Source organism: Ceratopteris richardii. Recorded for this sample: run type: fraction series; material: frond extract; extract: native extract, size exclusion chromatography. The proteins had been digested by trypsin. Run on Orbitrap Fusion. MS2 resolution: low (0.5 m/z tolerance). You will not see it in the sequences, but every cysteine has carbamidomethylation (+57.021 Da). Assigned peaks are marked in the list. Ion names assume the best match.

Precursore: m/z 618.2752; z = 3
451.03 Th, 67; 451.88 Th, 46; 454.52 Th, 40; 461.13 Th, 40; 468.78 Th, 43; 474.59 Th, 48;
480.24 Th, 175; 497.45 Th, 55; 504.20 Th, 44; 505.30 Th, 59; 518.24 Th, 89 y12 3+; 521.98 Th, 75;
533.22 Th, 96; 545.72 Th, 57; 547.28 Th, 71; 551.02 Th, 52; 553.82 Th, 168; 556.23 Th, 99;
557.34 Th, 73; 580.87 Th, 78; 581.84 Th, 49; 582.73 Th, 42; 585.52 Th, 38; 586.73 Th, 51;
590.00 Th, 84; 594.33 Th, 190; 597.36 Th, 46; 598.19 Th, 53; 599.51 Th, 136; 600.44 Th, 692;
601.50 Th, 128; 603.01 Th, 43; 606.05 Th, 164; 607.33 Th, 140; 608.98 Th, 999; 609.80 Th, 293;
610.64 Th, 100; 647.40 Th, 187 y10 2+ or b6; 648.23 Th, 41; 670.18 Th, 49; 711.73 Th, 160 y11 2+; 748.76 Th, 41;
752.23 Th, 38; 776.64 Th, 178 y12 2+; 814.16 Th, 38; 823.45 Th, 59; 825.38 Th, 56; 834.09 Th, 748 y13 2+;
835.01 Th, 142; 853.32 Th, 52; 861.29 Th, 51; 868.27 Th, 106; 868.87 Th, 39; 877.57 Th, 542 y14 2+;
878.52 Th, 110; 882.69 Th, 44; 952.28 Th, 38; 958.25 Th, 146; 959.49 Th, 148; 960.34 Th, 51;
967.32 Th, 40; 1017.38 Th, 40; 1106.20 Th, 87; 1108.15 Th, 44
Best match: VSDEESDEYFHSRPR
Certainty: fairly confident
Modifications: none | Chemical formula: C78H113N23O30 | Mass error: +0.8 ppm | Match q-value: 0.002 | Protein: NAD(P)H-hydrate epimerase (KP509_17G051300, A0A8T2SZD8) | Protein positions: 456-470 | Protein's organism: Ceratopteris richardii | Neutral mass: 1851.804 Da